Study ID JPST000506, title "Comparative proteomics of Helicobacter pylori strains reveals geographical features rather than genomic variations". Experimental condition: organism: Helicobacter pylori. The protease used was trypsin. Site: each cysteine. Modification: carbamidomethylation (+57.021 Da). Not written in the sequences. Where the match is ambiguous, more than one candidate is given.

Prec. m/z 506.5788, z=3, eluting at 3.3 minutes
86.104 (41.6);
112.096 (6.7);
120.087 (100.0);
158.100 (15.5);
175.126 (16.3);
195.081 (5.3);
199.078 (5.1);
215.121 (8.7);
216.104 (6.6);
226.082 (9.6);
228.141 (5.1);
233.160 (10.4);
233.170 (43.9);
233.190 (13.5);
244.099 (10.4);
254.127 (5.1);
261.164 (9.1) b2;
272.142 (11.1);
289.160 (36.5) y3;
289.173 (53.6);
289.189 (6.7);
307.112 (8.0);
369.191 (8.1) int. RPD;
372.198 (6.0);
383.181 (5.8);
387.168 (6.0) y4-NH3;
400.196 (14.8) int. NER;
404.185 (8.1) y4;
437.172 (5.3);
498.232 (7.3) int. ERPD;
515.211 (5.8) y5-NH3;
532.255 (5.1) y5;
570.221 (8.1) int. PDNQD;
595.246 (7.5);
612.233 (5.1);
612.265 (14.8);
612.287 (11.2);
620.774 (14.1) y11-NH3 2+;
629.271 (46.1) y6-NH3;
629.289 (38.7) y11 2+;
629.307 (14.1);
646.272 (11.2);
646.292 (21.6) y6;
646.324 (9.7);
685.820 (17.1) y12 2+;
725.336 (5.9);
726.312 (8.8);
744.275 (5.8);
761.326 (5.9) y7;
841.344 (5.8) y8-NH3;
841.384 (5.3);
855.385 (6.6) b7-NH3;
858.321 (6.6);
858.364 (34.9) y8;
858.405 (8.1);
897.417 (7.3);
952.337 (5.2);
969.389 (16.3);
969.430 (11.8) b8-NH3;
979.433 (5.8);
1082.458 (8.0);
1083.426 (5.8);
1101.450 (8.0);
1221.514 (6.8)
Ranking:
  FINERPDNQDGGR, 99%
Mods: none
Monoisotopic mass: 1516.7019 Da
Explained intensity: 35%
Bond coverage: 8 of 12
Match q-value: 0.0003
Observed mass: 1516.715 Da
Stretches of unproven order: N3-R5, G11-R13